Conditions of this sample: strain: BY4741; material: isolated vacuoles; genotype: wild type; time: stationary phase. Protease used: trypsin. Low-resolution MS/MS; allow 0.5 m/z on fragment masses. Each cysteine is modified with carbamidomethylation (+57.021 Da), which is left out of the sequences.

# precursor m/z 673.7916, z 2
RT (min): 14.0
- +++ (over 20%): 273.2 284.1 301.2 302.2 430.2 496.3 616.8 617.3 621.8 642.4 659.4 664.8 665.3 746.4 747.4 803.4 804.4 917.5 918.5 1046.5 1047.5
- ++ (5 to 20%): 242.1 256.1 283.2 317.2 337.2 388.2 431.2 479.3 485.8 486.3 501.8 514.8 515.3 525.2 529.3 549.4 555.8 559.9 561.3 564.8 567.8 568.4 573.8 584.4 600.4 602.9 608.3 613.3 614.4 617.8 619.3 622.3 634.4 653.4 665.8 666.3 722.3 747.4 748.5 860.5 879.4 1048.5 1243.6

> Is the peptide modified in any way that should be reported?
No, nothing to report.

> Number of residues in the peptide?
11 residues.

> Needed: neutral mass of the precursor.
Result 1345.569 Da; calc: (m/z − 1.00728) × 2.

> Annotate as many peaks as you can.
273.2 is a2, 301.2 is b2, 1046.5 is y9, 917.5 is y8, 803.4 is y7, 430.2 is b3, 659.4 is y5, 496.3 is y4, 616.8 is y10++, 1047.5 is y9 iso1, 284.1 is b2-NH3, 746.4 is y6, 664.8 is parent-H2O++, 283.2 is b2-H2O, 431.2 is b3 iso1, 479.3 is y4-NH3

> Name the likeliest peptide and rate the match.
NWENGSYSFSR
Certainty: 99%

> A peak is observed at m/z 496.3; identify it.
m/z 496.3 is labelled y4, which refers to the last 4 residues (SFSR), charge 1+.

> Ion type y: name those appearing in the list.
y4, y5, y6, y7, y8, y9 and y10.

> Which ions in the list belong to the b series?
b2 and b3.